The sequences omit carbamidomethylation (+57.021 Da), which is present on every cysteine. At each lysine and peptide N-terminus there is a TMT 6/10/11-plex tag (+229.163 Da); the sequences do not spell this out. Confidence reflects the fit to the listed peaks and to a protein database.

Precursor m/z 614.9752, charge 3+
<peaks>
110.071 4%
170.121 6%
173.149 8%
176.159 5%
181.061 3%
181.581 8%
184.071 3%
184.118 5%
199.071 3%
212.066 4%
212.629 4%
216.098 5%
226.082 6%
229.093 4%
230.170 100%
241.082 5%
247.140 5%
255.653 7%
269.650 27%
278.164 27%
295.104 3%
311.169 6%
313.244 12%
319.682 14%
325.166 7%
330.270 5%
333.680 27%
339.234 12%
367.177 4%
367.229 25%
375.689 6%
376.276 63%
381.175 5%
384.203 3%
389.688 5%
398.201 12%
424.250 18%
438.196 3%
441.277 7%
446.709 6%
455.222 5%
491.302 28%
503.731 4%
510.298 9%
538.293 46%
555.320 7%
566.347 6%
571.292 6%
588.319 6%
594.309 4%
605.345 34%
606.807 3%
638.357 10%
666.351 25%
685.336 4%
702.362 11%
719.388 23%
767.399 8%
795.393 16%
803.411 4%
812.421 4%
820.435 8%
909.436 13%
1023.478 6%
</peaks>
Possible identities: {"HGNQENNTNNDK": "secure"}
Modifications: only the fixed ones; Molecular formula: C68[13C]8H121N23[15N]2O28; Precursor mass error: +0.9 ppm; Intensity explained: 75%; Cleavages seen: 11 of 11; Protein match: Uncharacterized protein (PF3D7_1105300, Q8IIU9); Observed mass: 1841.904 Da; Residues the ladder does not order: none
Matched peaks:
<peaks>
110.071 4% imm H
170.121 6% unknown
173.149 8% unknown
176.159 5% unknown
181.061 3% unknown
181.581 8% unknown
184.071 3% unknown
184.118 5% b1 2+
199.071 3% unknown
212.066 4% unknown
212.629 4% b2 2+
216.098 5% int(NT)
226.082 6% unknown
229.093 4% int(NN)
230.170 100% tag ion
241.082 5% unknown
247.140 5% unknown
255.653 7% unknown
269.650 27% b3 2+
278.164 27% unknown
295.104 3% unknown
311.169 6% unknown
313.244 12% unknown
319.682 14% unknown
325.166 7% b4-NH3 2+
330.270 5% unknown
333.680 27% b4 2+
339.234 12% a1
367.177 4% unknown
367.229 25% b1
375.689 6% unknown
376.276 63% y1
381.175 5% unknown
384.203 3% unknown
389.688 5% b5-NH3 2+
398.201 12% b5 2+
424.250 18% b2
438.196 3% unknown
441.277 7% unknown
446.709 6% b6-NH3 2+
455.222 5% b6 2+
491.302 28% y2
503.731 4% b7-NH3 2+
510.298 9% a3
538.293 46% b3
555.320 7% unknown
566.347 6% unknown
571.292 6% unknown
588.319 6% y3-NH3
594.309 4% unknown
605.345 34% y3
606.807 3% unknown
638.357 10% a4
666.351 25% b4
685.336 4% unknown
702.362 11% y4-NH3
719.388 23% y4
767.399 8% a5
795.393 16% b5
803.411 4% y5-NH3
812.421 4% unknown
820.435 8% y5
909.436 13% b6
1023.478 6% b7
</peaks>

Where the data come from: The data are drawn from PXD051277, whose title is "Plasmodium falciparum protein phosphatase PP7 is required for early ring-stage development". Sample species: Plasmodium falciparum 3D7. Protein digestion was performed with trypsin. Spectra from Orbitrap Eclipse, fragmentation method HCD.